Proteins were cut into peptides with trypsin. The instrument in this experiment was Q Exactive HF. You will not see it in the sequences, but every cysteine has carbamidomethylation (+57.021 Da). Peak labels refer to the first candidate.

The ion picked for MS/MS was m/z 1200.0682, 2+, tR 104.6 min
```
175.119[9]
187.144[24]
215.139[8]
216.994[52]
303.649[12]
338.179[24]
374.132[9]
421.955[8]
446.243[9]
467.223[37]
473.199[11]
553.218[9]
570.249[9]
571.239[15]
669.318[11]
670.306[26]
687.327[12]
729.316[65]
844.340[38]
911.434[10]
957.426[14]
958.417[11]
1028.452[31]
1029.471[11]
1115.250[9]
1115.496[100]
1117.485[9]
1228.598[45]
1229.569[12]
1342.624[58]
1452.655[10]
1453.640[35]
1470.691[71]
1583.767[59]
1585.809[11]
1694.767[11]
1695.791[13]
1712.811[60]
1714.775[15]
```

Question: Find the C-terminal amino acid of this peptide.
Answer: Arginine, symbol R.

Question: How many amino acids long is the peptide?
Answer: It has 21 residues.

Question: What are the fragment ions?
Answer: 175.119 y1; 338.179 y2; 467.223 y3; 729.316 y5; 844.340 y6; 957.426 y7; 1028.452 y8; 1115.496 y9; 1228.598 y10; 1342.624 y11; 1470.691 y12; 1583.767 y13; 1712.811 y14; 215.139 b2; 687.327 b7; 1452.655 y12-H2O; 1453.640 y12-NH3; 1695.791 y14-NH3; 570.249 b6-H2O; 571.239 b6-NH3; 669.318 b7-H2O; 670.306 b7-NH3; 911.434 b9-H2O; 187.144 a2; 374.132 int GSDN

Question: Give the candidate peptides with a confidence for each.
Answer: TLGSDNVEIQNISALDFDEYR
Match confidence: 99%